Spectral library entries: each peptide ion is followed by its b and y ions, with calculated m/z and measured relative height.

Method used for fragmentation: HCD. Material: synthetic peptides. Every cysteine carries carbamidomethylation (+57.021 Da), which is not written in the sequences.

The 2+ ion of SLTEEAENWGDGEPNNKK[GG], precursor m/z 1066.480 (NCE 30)
productMz 201.123 height 13 ion b2;
productMz 261.156 height 13 ion y1;
productMz 302.171 height 9 ion b3;
productMz 389.251 height 17 ion y2;
productMz 431.214 height 4 ion b4;
productMz 503.294 height 12 ion y3;
productMz 560.256 height 7 ion b5;
productMz 617.337 height 3 ion y4;
productMz 631.293 height 6 ion b6;
productMz 686.816 height 1 ion y11²⁺;
productMz 714.389 height 100 ion y5;
productMz 760.336 height 8 ion b7;
productMz 843.432 height 2 ion y6;
productMz 874.379 height 5 ion b8;
productMz 900.453 height 27 ion y7;
productMz 966.422 height 4 ion y16²⁺;
productMz 1015.480 height 12 ion y8;
productMz 1060.458 height 10 ion b9;
productMz 1072.502 height 39 ion y9;
productMz 1258.581 height 17 ion y10;
productMz 1372.624 height 13 ion y11;
productMz 1501.667 height 7 ion y12;
productMz 1572.704 height 7 ion y13;
productMz 1701.746 height 4 ion y14

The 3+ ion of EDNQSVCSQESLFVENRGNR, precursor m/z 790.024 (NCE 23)
productMz 359.120 height 2 ion b3;
productMz 373.189 height 2 ion y6²⁺;
productMz 487.178 height 5 ion b4;
productMz 496.257 height 4 ion y8²⁺;
productMz 574.210 height 2 ion b5;
productMz 596.315 height 2 ion y10²⁺;
productMz 660.836 height 5 ion y11²⁺;
productMz 673.279 height 2 ion b6;
productMz 724.866 height 6 ion y12²⁺;
productMz 768.382 height 22 ion y13²⁺;
productMz 848.397 height 100 ion y14²⁺;
productMz 897.931 height 32 ion y15²⁺;
productMz 941.447 height 59 ion y16²⁺;
productMz 1005.477 height 8 ion y17²⁺;
productMz 1062.498 height 4 ion y18²⁺

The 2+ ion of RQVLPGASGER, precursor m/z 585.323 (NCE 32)
productMz 175.119 height 100 ion y1;
productMz 285.167 height 10 ion b2;
productMz 304.162 height 1 ion y2;
productMz 326.200 height 2 ion b6²⁺;
productMz 337.167 height 4 ion y7²⁺;
productMz 361.183 height 4 ion y3;
productMz 361.719 height 4 ion b7²⁺;
productMz 384.235 height 12 ion b3;
productMz 393.709 height 1 ion y8²⁺;
productMz 448.215 height 5 ion y4;
productMz 497.319 height 65 ion b4;
productMz 507.272 height 2 ion y10²⁺;
productMz 519.252 height 3 ion y5;
productMz 594.372 height 2 ion b5;
productMz 651.394 height 12 ion b6;
productMz 673.326 height 64 ion y7;
productMz 722.431 height 27 ion b7;
productMz 786.410 height 22 ion y8;
productMz 809.463 height 19 ion b8;
productMz 866.484 height 14 ion b9;
productMz 885.479 height 29 ion y9;
productMz 995.527 height 52 ion b10;
productMz 1013.537 height 68 ion y10

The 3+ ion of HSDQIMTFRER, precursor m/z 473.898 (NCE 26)
productMz 175.119 height 7 ion y1;
productMz 225.098 height 9 ion b2;
productMz 340.125 height 3 ion b3;
productMz 420.213 height 1 ion y6²⁺;
productMz 476.755 height 2 ion y7²⁺;
productMz 540.785 height 21 ion y8²⁺;
productMz 581.268 height 5 ion b5;
productMz 598.298 height 27 ion y9²⁺;
productMz 623.288 height 4 ion b10²⁺;
productMz 641.814 height 100 ion y10²⁺;
productMz 708.379 height 2 ion y5

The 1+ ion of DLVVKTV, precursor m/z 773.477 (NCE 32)
productMz 219.134 height 4 ion y2;
productMz 229.118 height 56 ion b2;
productMz 328.187 height 100 ion b3;
productMz 347.229 height 36 ion y3;
productMz 427.255 height 19 ion b4;
productMz 446.297 height 13 ion y4;
productMz 545.366 height 2 ion y5;
productMz 555.350 height 3 ion b5;
productMz 656.398 height 21 ion b6;
productMz 658.450 height 1 ion y6

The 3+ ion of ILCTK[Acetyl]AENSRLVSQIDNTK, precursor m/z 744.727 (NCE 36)
productMz 147.113 height 84 ion y1;
productMz 227.175 height 64 ion b2;
productMz 248.160 height 70 ion y2;
productMz 362.203 height 81 ion y3;
productMz 477.230 height 47 ion y4;
productMz 590.314 height 18 ion y5;
productMz 687.870 height 20 ion y12²⁺;
productMz 752.392 height 46 ion y13²⁺;
productMz 787.910 height 100 ion y14²⁺;
productMz 805.405 height 43 ion y7;
productMz 872.963 height 53 ion y15²⁺;
productMz 923.487 height 92 ion y16²⁺;
productMz 1003.502 height 93 ion y17²⁺;
productMz 1060.044 height 21 ion y18²⁺

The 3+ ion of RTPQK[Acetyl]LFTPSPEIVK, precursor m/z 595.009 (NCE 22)
productMz 147.113 height 3 ion y1;
productMz 246.181 height 3 ion y2;
productMz 327.190 height 52 ion b5²⁺;
productMz 383.732 height 36 ion b6²⁺;
productMz 385.226 height 36 ion y7²⁺;
productMz 435.750 height 16 ion y8²⁺;
productMz 457.266 height 27 ion b7²⁺;
productMz 483.267 height 3 ion b4;
productMz 507.790 height 61 ion b8²⁺;
productMz 509.284 height 1 ion y9²⁺;
productMz 585.361 height 5 ion y5;
productMz 653.373 height 22 ion b5;
productMz 672.393 height 3 ion y6;
productMz 766.457 height 34 ion b6;
productMz 769.445 height 100 ion y7;
productMz 870.493 height 36 ion y8;
productMz 913.525 height 16 ion b7;
productMz 1014.573 height 14 ion b8;
productMz 1017.562 height 25 ion y9;
productMz 1130.646 height 4 ion y10

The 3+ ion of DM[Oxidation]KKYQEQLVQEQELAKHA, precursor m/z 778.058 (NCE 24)
productMz 227.114 height 67 ion y2;
productMz 576.804 height 33 ion y10²⁺;
productMz 590.787 height 67 ion b9²⁺;
productMz 640.321 height 67 ion b10²⁺;
productMz 768.872 height 67 ion b12²⁺;
productMz 907.458 height 33 ion y15²⁺;
productMz 925.474 height 33 ion y8;
productMz 1053.532 height 100 ion y9

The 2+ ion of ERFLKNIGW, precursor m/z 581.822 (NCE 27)
productMz 205.097 height 67 ion y1;
productMz 262.119 height 89 ion y2;
productMz 375.203 height 22 ion y3;
productMz 394.724 height 33 ion b6²⁺;
productMz 451.266 height 78 ion b7²⁺;
productMz 479.777 height 56 ion b8²⁺;
productMz 517.301 height 56 ion y8²⁺;
productMz 546.303 height 44 ion b4;
productMz 617.341 height 11 ion y5;
productMz 674.398 height 100 ion b5;
productMz 788.441 height 67 ion b6;
productMz 901.525 height 78 ion b7;
productMz 958.547 height 44 ion b8

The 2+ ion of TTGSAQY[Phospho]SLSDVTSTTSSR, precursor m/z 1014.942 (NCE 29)
productMz 175.119 height 3 ion y1;
productMz 203.103 height 4 ion b2;
productMz 262.151 height 7 ion y2;
productMz 347.156 height 6 ion b4;
productMz 349.183 height 15 ion y3;
productMz 418.193 height 4 ion b5;
productMz 450.231 height 21 ion y4;
productMz 546.252 height 8 ion b6;
productMz 551.278 height 19 ion y5;
productMz 638.310 height 46 ion y6;
productMz 739.358 height 78 ion y7;
productMz 789.281 height 13 ion b7;
productMz 806.349 height 13 ion y14²⁺;
productMz 838.427 height 37 ion y8;
productMz 841.867 height 11 ion y15²⁺;
productMz 876.313 height 3 ion b8;
productMz 885.383 height 2 ion y16²⁺;
productMz 913.894 height 11 ion y17²⁺;
productMz 953.453 height 48 ion y9;
productMz 964.418 height 3 ion y18²⁺;
productMz 989.398 height 8 ion b9;
productMz 1040.485 height 100 ion y10;
productMz 1153.570 height 33 ion y11;
productMz 1191.457 height 9 ion b11;
productMz 1240.602 height 93 ion y12;
productMz 1290.525 height 6 ion b12;
productMz 1483.631 height 49 ion y13;
productMz 1611.690 height 9 ion y14;
productMz 1682.727 height 9 ion y15

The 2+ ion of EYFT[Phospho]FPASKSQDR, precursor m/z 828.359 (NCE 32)
productMz 175.119 height 9 ion y1;
productMz 293.113 height 11 ion b2;
productMz 440.182 height 2 ion b3;
productMz 444.730 height 9 ion y8²⁺;
productMz 518.265 height 6 ion y9²⁺;
productMz 633.331 height 28 ion y5;
productMz 720.363 height 9 ion y6;
productMz 791.401 height 7 ion y7;
productMz 888.453 height 100 ion y8;
productMz 1035.522 height 16 ion y9

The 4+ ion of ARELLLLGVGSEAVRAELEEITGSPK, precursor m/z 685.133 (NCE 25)
productMz 244.166 height 4 ion y2;
productMz 331.198 height 3 ion y3;
productMz 348.724 height 4 ion b6²⁺;
productMz 388.219 height 5 ion y4;
productMz 405.266 height 6 ion b7²⁺;
productMz 433.777 height 14 ion b8²⁺;
productMz 483.311 height 8 ion b9²⁺;
productMz 487.264 height 1 ion y9²⁺;
productMz 489.267 height 9 ion y5;
productMz 511.821 height 5 ion b10²⁺;
productMz 555.338 height 1 ion b11²⁺;
productMz 583.356 height 9 ion b5;
productMz 589.004 height 1 ion b17³⁺;
productMz 591.639 height 1 ion y17³⁺;
productMz 602.351 height 5 ion y6;
productMz 619.859 height 1 ion b12²⁺;
productMz 624.662 height 4 ion y18³⁺;
productMz 643.669 height 2 ion y19³⁺;
productMz 655.377 height 2 ion b13²⁺;
productMz 665.354 height 3 ion y12²⁺;
productMz 669.713 height 1 ion b19³⁺;
productMz 681.364 height 8 ion y20³⁺;
productMz 696.440 height 35 ion b6;
productMz 714.888 height 8 ion y13²⁺;
productMz 731.393 height 6 ion y7;
productMz 750.407 height 16 ion y14²⁺;
productMz 782.962 height 2 ion b15²⁺;
productMz 784.104 height 3 ion b22³⁺;
productMz 809.524 height 16 ion b7;
productMz 814.928 height 10 ion y15²⁺;
productMz 858.444 height 26 ion y16²⁺;
productMz 860.436 height 5 ion y8;
productMz 866.546 height 37 ion b8;
productMz 883.002 height 10 ion b17²⁺;
productMz 886.955 height 100 ion y17²⁺;
productMz 936.489 height 10 ion y18²⁺;
productMz 939.544 height 4 ion b18²⁺;
productMz 965.000 height 42 ion y19²⁺;
productMz 965.614 height 4 ion b9;
productMz 973.520 height 2 ion y9;
productMz 1004.065 height 3 ion b19²⁺;
productMz 1021.542 height 6 ion y20²⁺;
productMz 1022.636 height 1 ion b10;
productMz 1068.587 height 6 ion b20²⁺